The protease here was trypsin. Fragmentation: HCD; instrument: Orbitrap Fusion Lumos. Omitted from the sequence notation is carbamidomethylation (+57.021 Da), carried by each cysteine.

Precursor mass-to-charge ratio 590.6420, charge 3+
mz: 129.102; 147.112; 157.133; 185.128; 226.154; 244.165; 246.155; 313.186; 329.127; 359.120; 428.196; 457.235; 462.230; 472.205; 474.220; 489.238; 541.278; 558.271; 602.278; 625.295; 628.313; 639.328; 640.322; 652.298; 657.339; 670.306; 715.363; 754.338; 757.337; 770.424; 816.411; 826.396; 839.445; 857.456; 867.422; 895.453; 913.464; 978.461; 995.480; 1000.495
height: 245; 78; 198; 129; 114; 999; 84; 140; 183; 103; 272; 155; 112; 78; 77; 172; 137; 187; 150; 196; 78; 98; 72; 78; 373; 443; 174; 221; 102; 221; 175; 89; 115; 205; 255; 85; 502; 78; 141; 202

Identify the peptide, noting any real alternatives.
KTPCAVLSPTIQDDPK
Certainty: near certain
Not ruled out: none

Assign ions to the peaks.
244.165 [y2] | 913.464 [y8] | 670.306 [int. PTIQDD] | 657.339 [b6] | 428.196 [int. PCAV] | 129.102 [y1-H2O] | 770.424 [b7] | 857.456 [b8] | 1000.495 [y9] | 558.271 [b5] | 329.127 [int. PCA] | 816.411 [y7] | 715.363 [y6] | 457.235 [y8 2+] | 602.278 [y5] | 541.278 [int. PCAVL] | 839.445 [b8-H2O] | 226.154 [y2-H2O] | 359.120 [int. QDD] | 639.328 [b6-H2O] | 895.453 [y8-H2O] | 472.205 [int. IQDD] | 147.112 [y1] | 628.313 [int. PCAVLS] | 474.220 [y4]

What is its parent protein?
Nitric oxide synthase, inducible (Nos2, P29477), residues 30 to 45.

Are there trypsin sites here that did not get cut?
1, C-terminal to K1.

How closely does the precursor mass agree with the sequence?
We calculate m/z 590.6416, so the error is +0.7 ppm.

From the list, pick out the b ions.
b5, b6, b7 and b8.